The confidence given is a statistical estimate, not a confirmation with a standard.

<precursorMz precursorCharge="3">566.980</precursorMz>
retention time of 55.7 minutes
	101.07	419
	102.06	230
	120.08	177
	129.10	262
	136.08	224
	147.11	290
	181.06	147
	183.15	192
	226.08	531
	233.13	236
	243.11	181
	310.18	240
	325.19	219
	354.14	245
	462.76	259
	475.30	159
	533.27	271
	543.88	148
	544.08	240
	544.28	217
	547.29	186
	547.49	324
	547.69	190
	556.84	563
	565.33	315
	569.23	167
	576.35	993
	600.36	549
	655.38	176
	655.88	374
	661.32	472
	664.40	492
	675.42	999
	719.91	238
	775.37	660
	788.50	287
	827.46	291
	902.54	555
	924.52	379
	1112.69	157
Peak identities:
imm(Q) 101.07
a1 102.06
y1-H2O 129.10
y1 147.11
b2-H2O 226.08
internal NQ 243.11
internal PIN 325.19
b3-H2O 354.14
y4 475.30
y10++ 556.84
b5-H2O 569.23
y5 576.35
y11++ 600.36
y12-H2O++ 655.38
y12-NH3++ 655.88
y6 675.42
y13-NH3++ 719.91
y7 788.50
y8 902.54
y10 1112.69
Best candidate: ENQQSPINIVTARTK [90%]
Molecular formula: C71H123N23O25
Share of listed intensity explained: 57%
Bond coverage: 8 of 14
Residues the ladder does not order: E1-Q4, P6-I7, A12-T14
Likely co-fragmented peptide: SRSTTQNPYVAALYK (3+, m/z 566.97): y2 310.18, b5 533.27, y5 565.33, b6 661.32, y6 664.40, b7 775.37, y7 827.46, y8 924.52

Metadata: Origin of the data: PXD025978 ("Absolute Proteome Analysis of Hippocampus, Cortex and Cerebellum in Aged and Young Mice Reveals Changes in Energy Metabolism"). Organism of origin: Mus musculus. The peptides come from proteins digested with trypsin. Setup: Q Exactive HF, HCD.